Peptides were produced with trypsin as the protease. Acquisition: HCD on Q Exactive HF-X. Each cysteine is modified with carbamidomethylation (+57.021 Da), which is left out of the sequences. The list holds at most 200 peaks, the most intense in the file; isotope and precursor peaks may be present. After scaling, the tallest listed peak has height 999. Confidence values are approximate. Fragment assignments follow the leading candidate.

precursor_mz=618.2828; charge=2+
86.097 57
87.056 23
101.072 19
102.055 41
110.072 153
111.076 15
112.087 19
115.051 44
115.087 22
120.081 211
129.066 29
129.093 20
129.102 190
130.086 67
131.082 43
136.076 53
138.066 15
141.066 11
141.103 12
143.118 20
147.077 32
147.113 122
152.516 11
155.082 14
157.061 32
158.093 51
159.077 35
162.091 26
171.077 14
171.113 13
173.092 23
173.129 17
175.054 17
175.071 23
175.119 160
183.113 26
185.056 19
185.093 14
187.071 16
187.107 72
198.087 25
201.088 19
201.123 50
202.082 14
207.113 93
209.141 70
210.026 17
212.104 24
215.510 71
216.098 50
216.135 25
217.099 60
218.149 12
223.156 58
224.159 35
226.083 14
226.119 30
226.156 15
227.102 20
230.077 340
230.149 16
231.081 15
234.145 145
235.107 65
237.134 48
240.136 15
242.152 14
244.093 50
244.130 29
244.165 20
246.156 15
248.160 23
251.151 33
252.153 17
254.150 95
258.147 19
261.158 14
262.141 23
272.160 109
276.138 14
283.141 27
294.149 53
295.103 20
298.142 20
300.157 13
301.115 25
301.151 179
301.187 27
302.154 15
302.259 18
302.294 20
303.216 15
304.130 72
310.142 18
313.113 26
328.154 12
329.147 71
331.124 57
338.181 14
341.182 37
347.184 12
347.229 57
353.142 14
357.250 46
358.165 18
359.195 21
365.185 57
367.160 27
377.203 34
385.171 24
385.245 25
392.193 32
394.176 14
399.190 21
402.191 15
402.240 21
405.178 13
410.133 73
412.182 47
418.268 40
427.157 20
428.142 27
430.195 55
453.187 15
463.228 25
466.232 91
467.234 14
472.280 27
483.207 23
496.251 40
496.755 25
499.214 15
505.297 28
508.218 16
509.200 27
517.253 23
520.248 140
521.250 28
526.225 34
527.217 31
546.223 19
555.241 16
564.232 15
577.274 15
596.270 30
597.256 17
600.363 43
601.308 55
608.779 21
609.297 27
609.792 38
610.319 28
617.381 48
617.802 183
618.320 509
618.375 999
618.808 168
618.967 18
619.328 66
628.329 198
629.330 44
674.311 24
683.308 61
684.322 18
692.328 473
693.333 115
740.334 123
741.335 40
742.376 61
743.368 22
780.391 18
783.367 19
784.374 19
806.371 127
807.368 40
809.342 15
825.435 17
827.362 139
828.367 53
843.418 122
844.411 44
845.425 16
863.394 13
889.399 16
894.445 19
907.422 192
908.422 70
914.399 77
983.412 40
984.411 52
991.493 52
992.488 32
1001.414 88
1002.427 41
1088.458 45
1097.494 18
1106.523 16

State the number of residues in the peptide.
The peptide is 12 residues long.

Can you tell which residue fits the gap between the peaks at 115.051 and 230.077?
Peak-to-peak difference 115.026; matches aspartate (D), residue mass 115.027.

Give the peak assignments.
147.113 [y1] | 294.149 [y2] | 365.185 [y3] | 466.232 [y4] | 692.328 [y6] | 806.371 [y7] | 907.422 [y8] | 115.051 [b2] | 230.077 [b3] | 329.147 [b4] | 430.195 [b5] | 129.102 [y1-H2O] | 130.086 [y1-NH3] | 230.149 [y2-CH4SO] | 276.138 [y2-H2O] | 301.187 [y3-CH4SO] | 628.329 [y6-CH4SO] | 674.311 [y6-H2O] | 742.376 [y7-CH4SO] | 843.418 [y8-CH4SO] | 412.182 [b5-H2O] | 526.225 [b6-H2O] | 87.056 [a2] | 202.082 [a3] | 301.151 [a4] | 399.190 [int PETA] | 546.223 [int PETAM(ox)] | 102.055 [imm(E)] | 231.081 [b3 13C] | 302.154 [a4 13C] | 467.234 [y4 13C] | 629.330 [y6-CH4SO 13C] | 693.333 [y6 13C] | 807.368 [y7 13C] | 908.422 [y8 13C]

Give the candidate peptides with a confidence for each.
GGDVTNPETAM(ox)K - confident, 99%
Apparently also in the isolation window: FSSSSGYGGGSSR (2+), giving 175.119 [y1] | 235.107 [b2] | 463.228 [y5] | 520.248 [y6] | 683.308 [y7] | 740.334 [y8] | 827.362 [y9] | 914.399 [y10] | 1088.458 [y12]